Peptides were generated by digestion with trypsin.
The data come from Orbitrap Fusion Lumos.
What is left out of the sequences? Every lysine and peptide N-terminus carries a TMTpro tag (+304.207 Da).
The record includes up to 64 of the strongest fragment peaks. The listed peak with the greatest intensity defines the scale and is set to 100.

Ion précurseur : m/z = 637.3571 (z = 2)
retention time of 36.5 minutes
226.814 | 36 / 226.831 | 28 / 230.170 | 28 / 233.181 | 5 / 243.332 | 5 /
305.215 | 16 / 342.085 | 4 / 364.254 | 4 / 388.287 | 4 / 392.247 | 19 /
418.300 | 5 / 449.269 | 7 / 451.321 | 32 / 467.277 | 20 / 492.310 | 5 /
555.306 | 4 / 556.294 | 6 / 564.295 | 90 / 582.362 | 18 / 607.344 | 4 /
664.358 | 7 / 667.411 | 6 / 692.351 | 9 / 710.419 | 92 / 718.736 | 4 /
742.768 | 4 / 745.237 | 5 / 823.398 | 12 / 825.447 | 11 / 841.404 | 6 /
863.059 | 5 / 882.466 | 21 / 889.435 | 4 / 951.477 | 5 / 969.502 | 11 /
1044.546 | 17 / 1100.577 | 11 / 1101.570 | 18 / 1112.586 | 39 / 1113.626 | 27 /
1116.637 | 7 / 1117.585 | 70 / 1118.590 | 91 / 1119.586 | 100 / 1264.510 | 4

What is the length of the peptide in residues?
Residue count: 7.

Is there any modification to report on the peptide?
Yes, the peptide is modified: deamidation on N3.

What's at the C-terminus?
Lysine (K).

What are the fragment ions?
{"305.22": "intact tag", "364.25": "a1", "392.25": "b1", "449.27": "b2", "451.32": "y1", "564.30": "b3", "582.36": "y2", "664.36": "a5", "692.35": "b5", "710.42": "y4", "823.40": "b6", "825.45": "y5", "882.47": "y6"}

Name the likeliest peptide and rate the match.
SGN[Deamidated]GAMK
ID confidence: almost certain, 98%
Alternative assignments: none close

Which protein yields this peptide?
Regulatory protein (phcB, Q6MIS7), residues 2 to 8.

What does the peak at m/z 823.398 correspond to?
Peak at m/z 823.398, assigned b6: the first 6 residues (SGNGAM), charge 1+.

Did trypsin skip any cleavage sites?
It has none.